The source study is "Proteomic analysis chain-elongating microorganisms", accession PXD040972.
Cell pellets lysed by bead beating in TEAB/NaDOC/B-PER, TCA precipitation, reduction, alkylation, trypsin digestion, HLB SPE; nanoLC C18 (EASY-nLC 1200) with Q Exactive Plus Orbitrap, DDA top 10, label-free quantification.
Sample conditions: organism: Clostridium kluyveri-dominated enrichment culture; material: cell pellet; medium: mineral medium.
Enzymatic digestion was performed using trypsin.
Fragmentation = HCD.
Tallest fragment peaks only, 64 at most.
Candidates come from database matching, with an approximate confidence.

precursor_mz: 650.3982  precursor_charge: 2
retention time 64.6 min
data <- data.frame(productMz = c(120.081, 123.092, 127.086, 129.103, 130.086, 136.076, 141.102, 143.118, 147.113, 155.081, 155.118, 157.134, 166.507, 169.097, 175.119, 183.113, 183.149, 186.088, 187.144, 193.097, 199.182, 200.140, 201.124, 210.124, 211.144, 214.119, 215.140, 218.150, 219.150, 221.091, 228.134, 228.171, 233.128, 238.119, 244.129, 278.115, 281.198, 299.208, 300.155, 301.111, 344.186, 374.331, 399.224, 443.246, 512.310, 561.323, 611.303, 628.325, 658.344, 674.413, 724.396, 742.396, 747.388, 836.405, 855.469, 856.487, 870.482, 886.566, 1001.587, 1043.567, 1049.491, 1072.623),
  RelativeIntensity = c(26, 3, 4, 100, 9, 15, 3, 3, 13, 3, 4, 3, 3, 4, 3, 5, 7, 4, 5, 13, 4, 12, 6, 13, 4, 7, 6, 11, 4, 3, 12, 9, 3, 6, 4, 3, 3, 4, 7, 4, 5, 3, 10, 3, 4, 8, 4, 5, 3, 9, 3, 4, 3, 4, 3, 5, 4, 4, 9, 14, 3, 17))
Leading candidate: VKADLVITEIAK, 0.99
Modifications: none | Calculated mass: 1298.7810 Da | Intensity explained: 50% | Bond coverage: 7 of 11
Fragment annotation:
129.103: y1-18
130.086: y1-17
147.113: y1
200.140: y2-18
201.124: y2-17
211.144: b2-17
218.150: y2
228.171: b2
281.198: b3-18
299.208: b3
300.155: int. ADL
399.224: int. ADLV
443.246: y4-17
561.323: y5
674.413: y6
886.566: y8
1001.587: y9
1072.623: y10